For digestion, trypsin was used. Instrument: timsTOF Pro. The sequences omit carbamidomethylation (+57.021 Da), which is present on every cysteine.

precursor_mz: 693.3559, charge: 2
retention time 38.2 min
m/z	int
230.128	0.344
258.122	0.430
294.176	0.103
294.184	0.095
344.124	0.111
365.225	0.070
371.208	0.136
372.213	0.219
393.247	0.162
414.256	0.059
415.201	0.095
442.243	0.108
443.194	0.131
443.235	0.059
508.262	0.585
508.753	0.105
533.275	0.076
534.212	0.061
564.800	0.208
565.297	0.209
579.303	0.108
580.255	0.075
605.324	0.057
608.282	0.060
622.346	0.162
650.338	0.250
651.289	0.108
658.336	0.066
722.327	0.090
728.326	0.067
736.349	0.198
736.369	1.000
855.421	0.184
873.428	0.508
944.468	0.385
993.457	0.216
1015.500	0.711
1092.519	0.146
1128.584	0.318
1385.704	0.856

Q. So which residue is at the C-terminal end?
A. Lysine, symbol K.

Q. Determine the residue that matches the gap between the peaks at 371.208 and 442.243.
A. Observed difference: 71.035. Matching residue: alanine (A). Residue mass: 71.037.

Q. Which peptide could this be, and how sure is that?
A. AWLAAHPMDVFK (prob. 0.99)

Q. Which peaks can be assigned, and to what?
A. y2 at 294.184, y3 at 393.247, y6 at 736.369, y7 at 873.428, y8 at 944.468, y9 at 1015.500, y9 2+ at 508.262, y10 at 1128.584, y10 2+ at 564.800, b2 at 258.122, b3 at 371.208, b4 at 442.243, b6 at 650.338, b9 at 993.457, b10 at 1092.519, y7-H2O at 855.421, a2 at 230.128, a6 at 622.346, precursor at 1385.704, int. PMD at 344.124, int. PMDV at 443.194, y10 2+ isotope at 565.297

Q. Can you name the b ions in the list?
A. b2, b3, b4, b6, b9 and b10.

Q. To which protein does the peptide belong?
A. Phosphatidylglycerol--prolipoprotein diacylglyceryl transferase (lgt, B8GZV6), residues 96 to 107.